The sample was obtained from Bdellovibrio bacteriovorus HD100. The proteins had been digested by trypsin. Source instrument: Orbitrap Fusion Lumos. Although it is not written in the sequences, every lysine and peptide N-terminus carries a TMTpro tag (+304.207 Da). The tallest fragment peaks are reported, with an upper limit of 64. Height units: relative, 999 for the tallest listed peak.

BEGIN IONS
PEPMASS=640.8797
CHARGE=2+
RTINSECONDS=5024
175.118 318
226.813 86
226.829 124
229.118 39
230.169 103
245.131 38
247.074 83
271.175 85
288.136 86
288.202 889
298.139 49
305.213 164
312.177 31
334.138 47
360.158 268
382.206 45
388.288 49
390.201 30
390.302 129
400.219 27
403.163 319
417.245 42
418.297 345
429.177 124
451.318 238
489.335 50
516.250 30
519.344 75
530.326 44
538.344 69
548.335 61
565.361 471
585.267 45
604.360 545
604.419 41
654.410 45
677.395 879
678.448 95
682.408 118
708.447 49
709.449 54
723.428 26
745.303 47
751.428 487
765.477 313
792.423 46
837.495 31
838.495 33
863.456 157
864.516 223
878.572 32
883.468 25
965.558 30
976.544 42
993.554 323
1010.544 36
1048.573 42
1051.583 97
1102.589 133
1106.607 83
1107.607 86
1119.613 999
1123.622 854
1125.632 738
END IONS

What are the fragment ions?
- 175.118: y1
- 271.175: y2-NH3
- 288.202: y2
- 305.213: whole tag
- 334.138: int(ADF)
- 390.201: int(FIE)
- 390.302: a1
- 400.219: y3-NH3
- 417.245: y3
- 418.297: b1
- 489.335: b2
- 530.326: y4
- 604.360: b3
- 677.395: y5
- 723.428: a4
- 751.428: b4
- 792.423: y6
- 863.456: y7
- 864.516: b5
- 965.558: a6
- 993.554: b6

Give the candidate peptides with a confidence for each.
1) IADFIEIR - very high, 99%

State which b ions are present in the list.
b1, b2, b3, b4, b5 and b6.

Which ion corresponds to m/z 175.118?
The annotation at m/z 175.118 is y1, which stands for the last residue (R), charge 1+.

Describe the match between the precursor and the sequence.
Error in ppm: -1.0 (calculated m/z 640.8803).